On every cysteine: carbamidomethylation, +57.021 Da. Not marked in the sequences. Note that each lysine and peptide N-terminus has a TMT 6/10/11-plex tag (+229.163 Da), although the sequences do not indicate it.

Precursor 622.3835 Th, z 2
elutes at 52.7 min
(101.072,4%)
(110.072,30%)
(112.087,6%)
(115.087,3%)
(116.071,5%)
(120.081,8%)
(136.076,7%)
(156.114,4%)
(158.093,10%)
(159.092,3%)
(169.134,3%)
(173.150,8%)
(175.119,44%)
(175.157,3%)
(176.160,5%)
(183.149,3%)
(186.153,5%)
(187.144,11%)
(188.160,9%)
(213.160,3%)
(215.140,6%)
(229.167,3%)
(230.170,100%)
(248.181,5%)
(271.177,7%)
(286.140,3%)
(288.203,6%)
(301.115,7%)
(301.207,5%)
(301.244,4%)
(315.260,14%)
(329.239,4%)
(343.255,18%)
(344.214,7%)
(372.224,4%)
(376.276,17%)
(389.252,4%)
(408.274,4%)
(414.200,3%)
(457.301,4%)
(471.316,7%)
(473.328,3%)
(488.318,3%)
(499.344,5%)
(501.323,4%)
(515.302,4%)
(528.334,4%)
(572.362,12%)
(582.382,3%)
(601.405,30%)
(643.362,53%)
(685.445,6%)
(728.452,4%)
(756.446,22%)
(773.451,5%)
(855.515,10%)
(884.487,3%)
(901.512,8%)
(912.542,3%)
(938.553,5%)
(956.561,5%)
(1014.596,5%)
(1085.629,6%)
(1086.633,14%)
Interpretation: LQGDLVTIR (near certain)
Mods: only the fixed ones
Theoretical neutral mass: 1242.7499 Da
Error: +2.1 ppm
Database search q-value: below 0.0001
Neutral mass: 1242.752 Da
Assigned peaks: 101.072 is Q immonium, 112.087 is R-NH3 immonium, 158.093 is y1-NH3, 175.119 is y1, 187.144 is int. TI-CO, 213.160 is int. LV, 215.140 is int. TI, 230.170 is cleaved tag, 271.177 is y2-NH3, 286.140 is int. GDL, 288.203 is y2, 301.115 is int. QGD, 301.207 is y5++, 315.260 is a1, 343.255 is b1, 372.224 is y3-NH3, 389.252 is y3, 414.200 is int. QGDL, 471.316 is b2, 488.318 is y4, 528.334 is b3, 601.405 is y5, 643.362 is b4, 728.452 is a5, 756.446 is b5, 773.451 is y7, 855.515 is b6, 884.487 is y8-NH3, 901.512 is y8, 938.553 is b7-H2O, 956.561 is b7

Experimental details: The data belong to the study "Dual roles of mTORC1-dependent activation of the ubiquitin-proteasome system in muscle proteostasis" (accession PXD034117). Sample from Mus musculus. Recorded for this sample: material: skeletal muscle. Enzymatic digestion was performed using trypsin. Instrument for these spectra: Q Exactive HF.